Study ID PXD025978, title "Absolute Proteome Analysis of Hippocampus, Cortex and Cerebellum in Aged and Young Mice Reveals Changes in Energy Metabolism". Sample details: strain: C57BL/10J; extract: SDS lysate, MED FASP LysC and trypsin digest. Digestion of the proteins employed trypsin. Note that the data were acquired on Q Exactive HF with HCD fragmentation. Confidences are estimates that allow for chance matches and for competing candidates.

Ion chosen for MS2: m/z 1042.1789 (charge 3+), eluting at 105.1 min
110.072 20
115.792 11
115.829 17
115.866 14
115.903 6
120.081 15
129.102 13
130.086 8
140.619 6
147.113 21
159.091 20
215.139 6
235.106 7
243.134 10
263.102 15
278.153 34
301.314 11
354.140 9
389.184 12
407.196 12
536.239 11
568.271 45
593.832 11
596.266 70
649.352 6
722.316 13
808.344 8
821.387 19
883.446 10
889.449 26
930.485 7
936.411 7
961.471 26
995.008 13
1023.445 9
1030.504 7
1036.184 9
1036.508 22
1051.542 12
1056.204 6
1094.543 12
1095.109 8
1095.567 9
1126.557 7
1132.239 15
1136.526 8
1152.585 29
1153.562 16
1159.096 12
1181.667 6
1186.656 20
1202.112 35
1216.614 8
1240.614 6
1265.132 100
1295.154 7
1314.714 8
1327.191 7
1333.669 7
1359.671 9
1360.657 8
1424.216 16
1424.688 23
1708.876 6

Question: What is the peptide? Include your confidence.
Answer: LESEHPDQAQAILSRLAEISDVWEEMK
Posterior probability: 0.99

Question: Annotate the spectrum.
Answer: 110.072 (imm. H) | 129.102 (y(1)-H2O) | 130.086 (y(1)-NH3) | 147.113 (y(1)) | 159.091 (imm. W) | 215.139 (a(2)) | 243.134 (b(2)) | 278.153 (y(2)) | 354.140 (int. SEH) | 389.184 (y(3)-H2O) | 407.196 (y(3)) | 536.239 (y(4)) | 568.271 (a(5)) | 596.266 (b(5)) | 722.316 (y(5)) | 808.344 (b(7)) | 821.387 (y(6)) | 930.485 (b(17)++) | 936.411 (b(8)) | 961.471 (y(25)+++) | 995.008 (b(18)++) | 1023.445 (y(8)) | 1036.184 (prec-H2O+++) | 1036.508 (prec-NH3+++) | 1051.542 (b(19)++) | 1136.526 (y(9)) | 1152.585 (b(21)++) | 1159.096 (y(20)++) | 1202.112 (b(22)++) | 1216.614 (y(21)++) | 1265.132 (y(22)++) | 1295.154 (b(23)++) | 1333.669 (y(23)++) | 1359.671 (b(24)++)